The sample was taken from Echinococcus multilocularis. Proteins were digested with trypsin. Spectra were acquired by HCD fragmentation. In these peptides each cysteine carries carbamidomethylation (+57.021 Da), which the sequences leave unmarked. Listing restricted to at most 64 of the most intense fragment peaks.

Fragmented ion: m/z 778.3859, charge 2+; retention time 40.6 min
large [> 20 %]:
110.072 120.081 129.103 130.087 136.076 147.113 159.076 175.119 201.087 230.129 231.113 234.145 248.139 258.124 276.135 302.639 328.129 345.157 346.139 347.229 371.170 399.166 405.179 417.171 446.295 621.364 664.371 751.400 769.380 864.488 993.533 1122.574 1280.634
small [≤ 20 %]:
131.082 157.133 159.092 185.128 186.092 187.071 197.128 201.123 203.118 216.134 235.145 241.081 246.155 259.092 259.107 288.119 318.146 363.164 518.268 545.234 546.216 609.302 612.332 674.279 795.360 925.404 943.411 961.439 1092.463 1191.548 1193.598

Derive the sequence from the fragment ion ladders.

The precursor has m/z 778.3859 and charge 2+, which gives a neutral mass of 1554.757 Da.

We read the y series from the C-terminus, starting from water plus a proton (19.018):
y1 147.113: +128.095 = K
y2 234.145: +87.032 = S
y3 347.229: +113.084 = L/I
y4 446.295: +99.066 = V
y6 664.371: +218.076 = possibly A + M(+15.99), or M + S
y7 751.400: +87.029 = S
y8 864.488: +113.088 = L/I
y9 993.533: +129.045 = E
y10 1122.574: +129.041 = E
y11 1193.598: +71.024 = A
y12 1280.634: +87.036 = S
From the final y ion to the whole peptide (MH+): 275.13 = possibly F + Q, or K + M(+15.99)

b series, reading in from the N-terminus, initial value a proton (1.007):
b2 276.135: +275.128 = possibly F + Q, or K + M(+15.99)
b3 363.164: +87.029 = S

What the steps support is <gap 275.128>SAEELS<gap 218.076>VLSK; they leave the rest open. Mass does not tell L from I, so L stands for either.

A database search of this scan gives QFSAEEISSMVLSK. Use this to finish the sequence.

275.128 Da is QF, whose residues add up to 275.127.
218.076 Da is SM, whose residues add up to 218.073.
Whole peptide: calculated 1554.760 Da, measured 1554.757.

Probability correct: 0.99
Peak annotations: y(1) (147.113), y(2) (234.145), y(3) (347.229), y(4) (446.295), y(6) (664.371), y(7) (751.400), y(8) (864.488), y(9) (993.533), y(10) (1122.574), y(11) (1193.598), y(12) (1280.634), b(2) (276.135), b(3) (363.164), y(1)-H2O (129.103), y(1)-NH3 (130.087), y(2)-H2O (216.134), b(2)-H2O (258.124), b(2)-NH3 (259.107), b(3)-H2O (345.157), b(3)-NH3 (346.139), b(5)-H2O (545.234), b(5)-NH3 (546.216), b(6)-H2O (674.279), b(10)-H2O (1092.463), b(11)-H2O (1191.548), a(2) (248.139), p-H2O 2+ (769.380), internal SA-CO (131.082), internal SA (159.076), internal AE (201.087), internal IS (201.123), internal EE-H2O (241.081), internal EE (259.092), internal SAE (288.119), internal SMV (318.146), internal SSMV (405.179), imm F (120.081)